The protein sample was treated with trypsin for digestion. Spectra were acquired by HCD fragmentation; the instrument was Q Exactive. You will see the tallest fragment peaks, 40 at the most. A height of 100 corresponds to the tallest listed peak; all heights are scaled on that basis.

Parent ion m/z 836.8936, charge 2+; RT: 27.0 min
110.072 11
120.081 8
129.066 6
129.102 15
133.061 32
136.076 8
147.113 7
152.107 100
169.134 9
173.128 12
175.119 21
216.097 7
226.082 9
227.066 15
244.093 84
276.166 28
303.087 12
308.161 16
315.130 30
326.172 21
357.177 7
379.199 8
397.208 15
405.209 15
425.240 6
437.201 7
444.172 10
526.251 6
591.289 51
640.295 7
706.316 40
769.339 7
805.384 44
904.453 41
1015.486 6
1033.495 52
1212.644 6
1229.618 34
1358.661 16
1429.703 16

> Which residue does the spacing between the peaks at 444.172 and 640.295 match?
gap=196.123; residue=lysine (K) with crotonylation; residue mass=196.121

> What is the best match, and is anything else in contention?
DQAEK(cr)EVVDWETR (prob. 99%)

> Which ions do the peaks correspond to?
175.12 y(1)
216.10 a(2)
226.08 b(2)-H2O
227.07 b(2)-NH3
244.09 b(2)
276.17 y(2)
308.16 EK(cr)-H2O internal
315.13 b(3)
326.17 EK(cr) internal
379.20 AEK(cr)-H2O internal
397.21 AEK(cr) internal
405.21 y(3)
425.24 K(cr)EV internal
444.17 b(4)
526.25 AEK(cr)E internal
591.29 y(4)
640.30 b(5)
706.32 y(5)
769.34 b(6)
805.38 y(6)
904.45 y(7)
1015.49 y(8)-H2O
1033.50 y(8)
1229.62 y(9)
1358.66 y(10)
1429.70 y(11)

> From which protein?
UPF0337 protein YjbJ (yjbJ, P68207), residues 52 to 64.

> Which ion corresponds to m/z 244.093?
The m/z 244.093 peak is b(2), meaning the first 2 residues (DQ), charge 1+.